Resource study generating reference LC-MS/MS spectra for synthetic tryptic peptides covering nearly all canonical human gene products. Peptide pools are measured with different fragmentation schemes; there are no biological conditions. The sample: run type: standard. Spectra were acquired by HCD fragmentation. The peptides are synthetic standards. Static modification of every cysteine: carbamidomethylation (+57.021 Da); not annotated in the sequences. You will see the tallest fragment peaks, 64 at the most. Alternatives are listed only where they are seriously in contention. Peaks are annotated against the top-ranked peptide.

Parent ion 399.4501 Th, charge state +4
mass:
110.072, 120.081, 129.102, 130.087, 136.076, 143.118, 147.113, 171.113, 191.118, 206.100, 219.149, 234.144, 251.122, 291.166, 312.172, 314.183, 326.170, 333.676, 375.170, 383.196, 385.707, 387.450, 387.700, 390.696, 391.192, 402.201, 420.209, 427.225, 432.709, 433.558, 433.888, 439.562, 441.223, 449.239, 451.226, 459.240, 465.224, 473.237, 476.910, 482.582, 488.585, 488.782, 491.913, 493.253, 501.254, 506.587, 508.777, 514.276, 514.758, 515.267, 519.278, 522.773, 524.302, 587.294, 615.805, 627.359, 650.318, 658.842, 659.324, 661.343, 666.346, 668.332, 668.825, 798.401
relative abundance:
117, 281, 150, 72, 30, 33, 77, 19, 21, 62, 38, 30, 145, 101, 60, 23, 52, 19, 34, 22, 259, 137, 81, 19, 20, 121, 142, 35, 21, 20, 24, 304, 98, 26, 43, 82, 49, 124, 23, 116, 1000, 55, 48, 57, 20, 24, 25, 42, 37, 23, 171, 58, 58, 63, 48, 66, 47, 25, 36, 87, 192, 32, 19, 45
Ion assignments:
- y1, 147.113
- y2, 234.144
- y3, 291.166
- y4, 420.209
- y5, 519.278
- y6, 666.346
- y6^2, 333.676
- y12^2, 658.842
- y12^3, 439.562
- y13^3, 488.585
- b8^2, 465.224
- y1-H2O, 129.102
- y1-NH3, 130.087
- y4-H2O, 402.201
- a2, 251.122
- internal GHFV, 441.223
- H immonium, 110.072
- F immonium, 120.081
Leading candidate: MFTRQAGHFVEGSK [very high]
Modifications: none
Error: -0.6 ppm
Explained intensity: 57%
Backbone bonds with an ion: 8 of 13